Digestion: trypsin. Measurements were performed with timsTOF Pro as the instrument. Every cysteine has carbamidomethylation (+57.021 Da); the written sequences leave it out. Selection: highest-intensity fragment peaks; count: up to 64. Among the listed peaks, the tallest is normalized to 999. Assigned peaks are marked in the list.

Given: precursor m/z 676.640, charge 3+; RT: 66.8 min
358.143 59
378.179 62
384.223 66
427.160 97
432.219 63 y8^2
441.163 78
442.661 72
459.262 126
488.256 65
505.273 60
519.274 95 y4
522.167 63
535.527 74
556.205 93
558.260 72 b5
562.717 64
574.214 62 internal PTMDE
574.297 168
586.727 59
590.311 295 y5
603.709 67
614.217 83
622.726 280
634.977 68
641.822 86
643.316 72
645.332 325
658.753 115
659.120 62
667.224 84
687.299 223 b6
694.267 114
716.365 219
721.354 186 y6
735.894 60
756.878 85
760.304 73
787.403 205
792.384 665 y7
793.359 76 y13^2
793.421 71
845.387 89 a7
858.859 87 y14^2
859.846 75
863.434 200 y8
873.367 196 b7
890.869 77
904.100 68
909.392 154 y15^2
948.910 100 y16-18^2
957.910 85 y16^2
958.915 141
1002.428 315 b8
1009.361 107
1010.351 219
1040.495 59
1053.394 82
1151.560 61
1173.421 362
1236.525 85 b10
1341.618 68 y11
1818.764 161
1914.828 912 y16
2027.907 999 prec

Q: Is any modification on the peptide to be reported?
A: Nope.

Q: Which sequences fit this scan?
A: LPTMDEWEYAAMADEKK
Probability: 0.99